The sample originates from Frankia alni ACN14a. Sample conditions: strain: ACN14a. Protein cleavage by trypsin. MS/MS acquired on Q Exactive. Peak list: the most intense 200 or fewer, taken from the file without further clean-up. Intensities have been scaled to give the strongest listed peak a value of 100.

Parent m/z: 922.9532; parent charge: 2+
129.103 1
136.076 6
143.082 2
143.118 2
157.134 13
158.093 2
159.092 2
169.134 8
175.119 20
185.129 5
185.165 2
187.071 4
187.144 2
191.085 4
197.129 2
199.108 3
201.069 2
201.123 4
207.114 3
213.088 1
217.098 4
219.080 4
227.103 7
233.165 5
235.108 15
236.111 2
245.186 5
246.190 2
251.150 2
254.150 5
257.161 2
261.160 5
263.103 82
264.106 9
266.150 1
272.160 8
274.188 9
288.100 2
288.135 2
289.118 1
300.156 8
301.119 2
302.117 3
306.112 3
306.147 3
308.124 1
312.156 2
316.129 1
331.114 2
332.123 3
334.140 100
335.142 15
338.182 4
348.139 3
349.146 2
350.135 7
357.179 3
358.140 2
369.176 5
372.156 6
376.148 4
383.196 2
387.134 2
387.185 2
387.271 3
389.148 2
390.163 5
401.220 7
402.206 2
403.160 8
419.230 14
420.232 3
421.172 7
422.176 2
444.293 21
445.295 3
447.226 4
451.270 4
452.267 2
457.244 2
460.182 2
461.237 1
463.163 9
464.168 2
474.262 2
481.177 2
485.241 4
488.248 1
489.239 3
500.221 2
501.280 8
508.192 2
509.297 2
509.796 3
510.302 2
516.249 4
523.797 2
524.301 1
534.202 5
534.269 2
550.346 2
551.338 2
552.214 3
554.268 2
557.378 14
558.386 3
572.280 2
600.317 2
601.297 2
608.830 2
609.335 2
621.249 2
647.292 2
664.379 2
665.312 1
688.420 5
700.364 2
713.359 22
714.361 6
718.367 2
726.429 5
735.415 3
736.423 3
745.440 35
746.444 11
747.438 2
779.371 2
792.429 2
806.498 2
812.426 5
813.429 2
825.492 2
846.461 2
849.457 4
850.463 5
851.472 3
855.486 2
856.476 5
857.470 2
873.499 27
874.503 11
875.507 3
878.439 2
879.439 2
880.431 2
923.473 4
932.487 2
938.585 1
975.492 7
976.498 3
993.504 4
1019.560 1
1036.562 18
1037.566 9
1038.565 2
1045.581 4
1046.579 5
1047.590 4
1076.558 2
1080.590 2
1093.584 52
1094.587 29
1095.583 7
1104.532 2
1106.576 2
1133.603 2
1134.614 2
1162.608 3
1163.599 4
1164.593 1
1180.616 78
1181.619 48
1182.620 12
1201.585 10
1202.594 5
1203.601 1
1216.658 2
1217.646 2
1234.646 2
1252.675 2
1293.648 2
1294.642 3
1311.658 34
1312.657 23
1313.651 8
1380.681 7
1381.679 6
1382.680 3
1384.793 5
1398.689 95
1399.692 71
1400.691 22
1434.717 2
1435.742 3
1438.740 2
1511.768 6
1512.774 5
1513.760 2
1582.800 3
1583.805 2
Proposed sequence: FDAISMSGYQGMLGLVR
P(correct): 0.99
Modifications: none
Elemental formula: C81H129N21O24S2
Calculated monoisotopic mass: 1843.8961 Da
Mass error: -2.3 ppm
Explained intensity: 73%
Protein match: Branched-chain amino acid ABC transporter, amino acid-binding protein (FRAAL3527, Q0RJZ0)
Protein's organism: Frankia alni
Interpreted peaks: 175.12 [y1], 274.19 [y2], 387.27 [y3], 444.29 [y4], 557.38 [y5], 688.42 [y6], 745.44 [y7], 873.50 [y8], 1036.56 [y9], 1093.58 [y10], 1180.62 [y11], 1311.66 [y12], 1398.69 [y13], 1511.77 [y14], 1582.80 [y15], 263.10 [b2], 334.14 [b3], 447.23 [b4], 158.09 [y1-NH3], 257.16 [y2-NH3], 856.48 [y8-NH3], 1076.56 [y10-NH3], 1162.61 [y11-H2O], 1163.60 [y11-NH3], 1293.65 [y12-H2O], 1380.68 [y13-H2O], 316.13 [b3-H2O], 516.25 [b5-H2O], 647.29 [b6-H2O], 235.11 [a2], 306.15 [a3], 419.23 [a4], 157.13 [AI-CO internal], 185.13 [AI internal], 187.07 [DA internal], 191.09 [SM-CO internal], 201.07 [SM-H2O internal], 219.08 [SM internal], 254.15 [AIS-H2O internal], 272.16 [AIS internal], 288.10 [SMS-H2O internal], 300.16 [DAI internal], 306.11 [SMS internal], 308.12 [SGY internal], 387.19 [DAIS internal], 136.08 [imm Y], 236.11 [a2 M+1], 264.11 [b2 M+1], 335.14 [b3 M+1], 420.23 [a4 M+1], 445.30 [y4 M+1], 558.39 [y5 M+1], 746.44 [y7 M+1], 874.50 [y8 M+1], 875.51 [y8 M+2], 1037.57 [y9 M+1], 1038.57 [y9 M+2], 1094.59 [y10 M+1], 1095.58 [y10 M+2], 1164.59 [y11-NH3 M+1], 1181.62 [y11 M+1], 1182.62 [y11 M+2], 1294.64 [y12-H2O M+1], 1312.66 [y12 M+1], 1313.65 [y12 M+2], 1381.68 [y13-H2O M+1], 1382.68 [y13-H2O M+2], 1399.69 [y13 M+1], 1400.69 [y13 M+2], 1512.77 [y14 M+1], 1583.81 [y15 M+1]
Likely interfering peptide: TVHLVNAGGPVSTMSFLI (2+, m/z 921.99): 201.12 [b2], 245.19 [y2], 338.18 [b3], 451.27 [b4], 664.38 [b6], 735.42 [b7], 849.46 [b9], 1045.58 [b11]